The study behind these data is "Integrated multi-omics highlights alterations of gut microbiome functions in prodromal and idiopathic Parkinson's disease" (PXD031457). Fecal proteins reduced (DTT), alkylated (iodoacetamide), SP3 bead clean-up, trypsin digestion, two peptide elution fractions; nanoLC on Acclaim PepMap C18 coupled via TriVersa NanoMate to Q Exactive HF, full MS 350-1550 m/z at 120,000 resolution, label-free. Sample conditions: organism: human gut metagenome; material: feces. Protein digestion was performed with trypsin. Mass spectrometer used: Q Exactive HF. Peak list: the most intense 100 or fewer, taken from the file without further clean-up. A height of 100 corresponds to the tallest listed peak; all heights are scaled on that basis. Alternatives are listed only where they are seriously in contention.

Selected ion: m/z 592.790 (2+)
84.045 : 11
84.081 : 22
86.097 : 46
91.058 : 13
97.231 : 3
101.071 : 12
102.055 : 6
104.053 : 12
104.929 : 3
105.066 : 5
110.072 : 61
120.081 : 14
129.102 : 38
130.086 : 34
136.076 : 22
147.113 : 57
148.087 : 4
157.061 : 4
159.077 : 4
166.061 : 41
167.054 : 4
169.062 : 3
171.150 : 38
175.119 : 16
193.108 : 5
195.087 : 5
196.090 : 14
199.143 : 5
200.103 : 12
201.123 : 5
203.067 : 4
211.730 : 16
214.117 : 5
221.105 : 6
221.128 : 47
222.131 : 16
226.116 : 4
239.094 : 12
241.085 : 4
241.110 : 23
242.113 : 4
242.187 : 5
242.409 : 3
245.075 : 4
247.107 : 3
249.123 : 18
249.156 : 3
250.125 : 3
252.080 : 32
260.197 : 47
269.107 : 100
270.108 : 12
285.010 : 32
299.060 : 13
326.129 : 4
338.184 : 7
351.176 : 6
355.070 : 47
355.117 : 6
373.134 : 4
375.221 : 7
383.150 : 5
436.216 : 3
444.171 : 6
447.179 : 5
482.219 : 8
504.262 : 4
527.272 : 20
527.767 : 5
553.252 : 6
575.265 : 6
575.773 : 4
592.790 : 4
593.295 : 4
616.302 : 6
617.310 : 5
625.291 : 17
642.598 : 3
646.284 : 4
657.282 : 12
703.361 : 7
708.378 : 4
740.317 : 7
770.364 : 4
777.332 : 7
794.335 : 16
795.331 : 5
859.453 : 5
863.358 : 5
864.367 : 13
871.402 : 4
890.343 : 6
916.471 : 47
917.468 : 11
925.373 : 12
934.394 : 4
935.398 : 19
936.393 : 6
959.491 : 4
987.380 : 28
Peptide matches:
#1 MHGGVAQEDIK - 0.99
Matched intensity: 48%
Observed mass: 1183.565 Da
Annotated peaks: 147.113 [y1+ +K] | 260.197 [y2+ +I] | 375.221 [y3+ +D] | 504.262 [y4+ +E] | 703.361 [y6+ +AQ] | 859.453 [y8+ +GV] | 916.471 [y9+ +G] | 527.272 [y10++ +H] | 269.107 [b2+ +MH] | 326.129 [b3+ +G] | 383.150 [b4+ +G] | 482.219 [b5+ +V] | 553.252 [b6+ +A] | 925.373 [b9+ +QED] | 129.102 [y1-H2O+] | 130.086 [y1-NH3+] | 242.187 [y2-H2O+] | 241.110 [a2+] | 592.790 [p++] | 214.117 [internal GGV] | 351.176 [internal HGGV] | 373.134 [internal QED] | 444.171 [internal AQED] | 84.045 [immonium E-H2O] | 84.081 [immonium K-NH3] | 86.097 [immonium L/I] | 101.071 [immonium Q] | 102.055 [immonium E] | 104.053 [immonium M] | 110.072 [immonium H] | 242.113 [a2+ isotope] | 270.108 [b2+ isotope] | 593.295 [p++ isotope] | 917.468 [y9+ isotope]